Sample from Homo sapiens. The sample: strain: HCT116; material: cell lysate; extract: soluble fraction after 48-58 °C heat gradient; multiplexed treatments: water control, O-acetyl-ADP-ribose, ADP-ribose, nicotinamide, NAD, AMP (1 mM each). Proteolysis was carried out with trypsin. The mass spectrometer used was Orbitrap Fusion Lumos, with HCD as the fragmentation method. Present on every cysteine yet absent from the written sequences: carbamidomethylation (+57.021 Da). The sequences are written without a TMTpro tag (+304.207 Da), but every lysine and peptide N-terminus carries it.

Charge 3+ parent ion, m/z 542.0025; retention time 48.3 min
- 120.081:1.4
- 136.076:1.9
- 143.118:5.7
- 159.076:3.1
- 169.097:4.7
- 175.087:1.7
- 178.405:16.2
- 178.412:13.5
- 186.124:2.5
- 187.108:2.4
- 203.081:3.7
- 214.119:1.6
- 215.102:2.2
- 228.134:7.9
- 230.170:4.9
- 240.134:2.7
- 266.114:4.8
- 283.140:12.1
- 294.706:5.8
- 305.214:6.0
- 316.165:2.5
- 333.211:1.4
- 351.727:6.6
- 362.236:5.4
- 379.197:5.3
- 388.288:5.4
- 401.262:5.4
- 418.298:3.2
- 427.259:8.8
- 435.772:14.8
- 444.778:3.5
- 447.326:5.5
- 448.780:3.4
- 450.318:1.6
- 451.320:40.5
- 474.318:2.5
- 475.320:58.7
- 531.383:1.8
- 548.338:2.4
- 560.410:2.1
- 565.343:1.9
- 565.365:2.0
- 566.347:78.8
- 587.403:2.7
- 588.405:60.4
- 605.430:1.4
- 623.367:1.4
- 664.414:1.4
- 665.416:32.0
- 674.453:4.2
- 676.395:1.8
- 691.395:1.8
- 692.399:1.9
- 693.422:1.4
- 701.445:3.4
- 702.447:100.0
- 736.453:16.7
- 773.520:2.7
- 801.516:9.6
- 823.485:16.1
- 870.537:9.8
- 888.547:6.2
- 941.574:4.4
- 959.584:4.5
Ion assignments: 159.08 [int. SA]; 169.10 [int. VS-H2O]; 186.12 [int. NV-CO]; 187.11 [int. VS]; 214.12 [int. NV]; 215.10 [int. VD]; 228.13 [int. LN]; 305.21 [whole tag]; 333.21 [y(3)^2]; 362.24 [b(1)]; 447.33 [a(2)]; 451.32 [y(1)]; 475.32 [b(2)]; 548.34 [y(2)-H2O]; 560.41 [a(3)]; 566.35 [y(2)]; 588.41 [b(3)]; 623.37 [y(9)-NH3^2]; 665.42 [y(3)]; 674.45 [a(4)]; 702.45 [b(4)]; 736.45 [y(4)]; 773.52 [a(5)]; 801.52 [b(5)]; 823.49 [y(5)]; 870.54 [b(6)-H2O]; 888.55 [b(6)]; 941.57 [b(7)-H2O]; 959.58 [b(7)]
ID: GILNVSAVDK (0.99)
Mods: only the fixed ones
From protein: Heat shock cognate 71 kDa protein (HSPA8, P11142)
Termini: one end was not made by the enzyme
Order taken from the database: none